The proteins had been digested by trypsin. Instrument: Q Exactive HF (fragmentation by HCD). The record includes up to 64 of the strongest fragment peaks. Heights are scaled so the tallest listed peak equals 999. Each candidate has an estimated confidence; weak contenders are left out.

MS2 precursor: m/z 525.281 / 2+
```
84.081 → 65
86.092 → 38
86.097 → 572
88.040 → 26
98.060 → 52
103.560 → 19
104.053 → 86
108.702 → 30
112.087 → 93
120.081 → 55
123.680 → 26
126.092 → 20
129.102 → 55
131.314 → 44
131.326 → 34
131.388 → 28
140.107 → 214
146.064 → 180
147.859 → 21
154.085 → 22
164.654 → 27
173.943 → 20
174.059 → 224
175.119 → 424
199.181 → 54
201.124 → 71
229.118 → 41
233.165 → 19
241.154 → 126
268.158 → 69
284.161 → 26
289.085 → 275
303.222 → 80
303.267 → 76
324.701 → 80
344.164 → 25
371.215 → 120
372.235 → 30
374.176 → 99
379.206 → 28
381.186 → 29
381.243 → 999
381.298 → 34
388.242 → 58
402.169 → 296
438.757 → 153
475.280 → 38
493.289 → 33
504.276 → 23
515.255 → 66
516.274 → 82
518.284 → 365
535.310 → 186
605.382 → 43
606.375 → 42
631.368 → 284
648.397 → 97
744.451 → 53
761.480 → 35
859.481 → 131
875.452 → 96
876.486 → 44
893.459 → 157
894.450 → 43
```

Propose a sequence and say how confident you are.
(ac)-MDLLFGRR 0.99

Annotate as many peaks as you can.
L/I immonium 86.097
D immonium 88.040
M immonium 104.053
R-NH3 immonium 112.087
F immonium 120.081
a1 146.064
b1 174.059
y1 175.119
int. DL-CO 201.124
int. DL 229.118
y4++ 268.158
b2 289.085
y5++ 324.701
y3-NH3 371.215
a3 374.176
y6++ 381.243
y3 388.242
b3 402.169
y7++ 438.757
b4 515.255
parent-H2O++ 516.274
y4-NH3 518.284
y4 535.310
y5-NH3 631.368
y5 648.397
y6-NH3 744.451
y6 761.480
y7-NH3 859.481
b7 875.452

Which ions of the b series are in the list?
b1, b2, b3, b4 and b7.

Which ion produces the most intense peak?
It is y6++ at m/z 381.243: the last 6 residues (LLFGRR), charge 2+.

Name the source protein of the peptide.
Charged multivesicular body protein 2a (CHMP2A, O43633), residues 1 to 8.